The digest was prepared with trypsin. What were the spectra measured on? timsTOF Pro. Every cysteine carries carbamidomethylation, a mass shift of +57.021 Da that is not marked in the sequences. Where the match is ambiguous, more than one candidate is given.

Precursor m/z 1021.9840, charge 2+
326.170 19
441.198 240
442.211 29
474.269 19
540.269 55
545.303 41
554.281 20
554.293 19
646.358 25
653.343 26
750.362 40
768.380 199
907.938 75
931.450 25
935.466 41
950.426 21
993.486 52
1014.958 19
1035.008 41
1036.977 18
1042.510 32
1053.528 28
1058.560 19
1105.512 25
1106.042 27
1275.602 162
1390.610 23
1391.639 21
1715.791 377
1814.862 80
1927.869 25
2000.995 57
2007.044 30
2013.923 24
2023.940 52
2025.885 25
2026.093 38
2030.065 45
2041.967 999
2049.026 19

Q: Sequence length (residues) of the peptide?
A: 20 amino acid residues.

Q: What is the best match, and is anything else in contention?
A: LDVPDLDPGADGTMTAGEIR 0.99

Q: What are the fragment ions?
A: 326.17 is internal PDL; 441.20 is internal PDLD; 474.27 is y4; 540.27 is b5; 545.30 is y5; 646.36 is y6; 653.34 is b6; 750.36 is b7-H2O; 768.38 is b7; 907.94 is y18++; 935.47 is y9; 993.49 is b10; 1275.60 is y13; 1390.61 is y14; 1715.79 is y17; 1814.86 is y18

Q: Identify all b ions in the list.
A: b5, b6, b7 and b10.